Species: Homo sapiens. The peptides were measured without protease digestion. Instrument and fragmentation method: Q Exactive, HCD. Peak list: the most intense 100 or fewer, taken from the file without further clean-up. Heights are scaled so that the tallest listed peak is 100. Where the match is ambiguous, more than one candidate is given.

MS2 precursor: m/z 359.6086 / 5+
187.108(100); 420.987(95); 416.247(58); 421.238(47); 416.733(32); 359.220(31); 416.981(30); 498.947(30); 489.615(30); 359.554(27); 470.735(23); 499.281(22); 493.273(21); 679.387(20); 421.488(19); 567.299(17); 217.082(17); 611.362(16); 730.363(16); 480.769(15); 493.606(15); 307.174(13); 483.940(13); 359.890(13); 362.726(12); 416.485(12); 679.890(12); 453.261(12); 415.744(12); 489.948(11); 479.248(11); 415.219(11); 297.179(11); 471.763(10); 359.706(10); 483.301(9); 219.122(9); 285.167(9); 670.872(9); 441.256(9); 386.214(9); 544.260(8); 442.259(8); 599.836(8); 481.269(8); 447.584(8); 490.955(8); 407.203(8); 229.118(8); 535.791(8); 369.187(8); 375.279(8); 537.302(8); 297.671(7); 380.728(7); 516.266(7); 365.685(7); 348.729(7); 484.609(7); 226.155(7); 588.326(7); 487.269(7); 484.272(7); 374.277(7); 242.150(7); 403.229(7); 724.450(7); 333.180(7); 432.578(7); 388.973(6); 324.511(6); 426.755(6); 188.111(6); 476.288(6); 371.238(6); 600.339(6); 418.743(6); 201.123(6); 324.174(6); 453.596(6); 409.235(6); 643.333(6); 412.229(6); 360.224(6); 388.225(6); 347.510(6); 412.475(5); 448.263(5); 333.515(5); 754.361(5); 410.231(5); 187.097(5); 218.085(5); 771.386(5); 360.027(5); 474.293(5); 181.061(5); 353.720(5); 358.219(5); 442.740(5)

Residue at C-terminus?
A, that is, alanine.

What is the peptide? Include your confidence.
{"IQRTPKIQVYSRHPA": "firm"}

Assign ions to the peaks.
187.108 is y2, 188.111 is y2 isotope, 242.150 is b2, 353.720 is b6-H2O++, 362.726 is b6++, 365.685 is y6++, 386.214 is internal QRT, 407.203 is internal YSR, 415.219 is y7++, 432.578 is y11+++, 470.735 is y8-NH3++, 474.293 is b8-H2O++, 479.248 is y8++, 483.301 is b8++, 535.791 is y9++, 544.260 is internal YSRH, 567.299 is y5, 599.836 is y10++, 600.339 is y10++ isotope, 724.450 is b6, 730.363 is y6

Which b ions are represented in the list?
b2, b6 and b8.

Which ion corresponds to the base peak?
The peak at m/z 187.108 belongs to y2, i.e. the last 2 residues (PA), charge 1+.